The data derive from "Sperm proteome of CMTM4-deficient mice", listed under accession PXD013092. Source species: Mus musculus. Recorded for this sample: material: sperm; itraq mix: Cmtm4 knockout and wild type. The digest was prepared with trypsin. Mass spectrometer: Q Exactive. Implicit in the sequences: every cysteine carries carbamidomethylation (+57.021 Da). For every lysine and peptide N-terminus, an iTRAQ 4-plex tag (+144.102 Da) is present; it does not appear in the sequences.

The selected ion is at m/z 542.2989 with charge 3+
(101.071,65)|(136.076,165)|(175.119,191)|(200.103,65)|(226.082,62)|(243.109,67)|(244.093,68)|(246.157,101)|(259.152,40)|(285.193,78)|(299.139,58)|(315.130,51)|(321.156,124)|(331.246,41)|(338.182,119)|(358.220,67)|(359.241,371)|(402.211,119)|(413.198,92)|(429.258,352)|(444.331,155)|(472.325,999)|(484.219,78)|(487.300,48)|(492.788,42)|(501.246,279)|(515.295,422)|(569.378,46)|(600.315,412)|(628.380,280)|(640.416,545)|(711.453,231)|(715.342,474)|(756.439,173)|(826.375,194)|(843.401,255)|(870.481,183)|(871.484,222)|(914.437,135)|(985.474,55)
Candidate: TILPAAAQDVYYR
Confidence: secure
Theoretical neutral mass: 1623.8742 Da | Mass error: +0.4 ppm | Explained intensity: 71% | Bond coverage: 12 of 12 | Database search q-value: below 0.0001 | From protein: Dolichyl-diphosphooligosaccharide--protein glycosyltransferase subunit 1 (Rpn1, Q91YQ5)
Peak identities:
175.119	y(1)
338.182	y(2)
501.246	y(3)
600.315	y(4)
715.342	y(5)
843.401	y(6)
914.437	y(7)
985.474	y(8)
246.157	b(1)
359.241	b(2)
472.325	b(3)
569.378	b(4)
640.416	b(5)
711.453	b(6)
321.156	y(2)-NH3
484.219	y(3)-NH3
826.375	y(6)-NH3
413.198	y(6)-H2O++
331.246	a(2)
444.331	a(3)
200.103	internal AQ
244.093	internal QD
315.130	internal AQD
101.071	immonium Q
136.076	immonium Y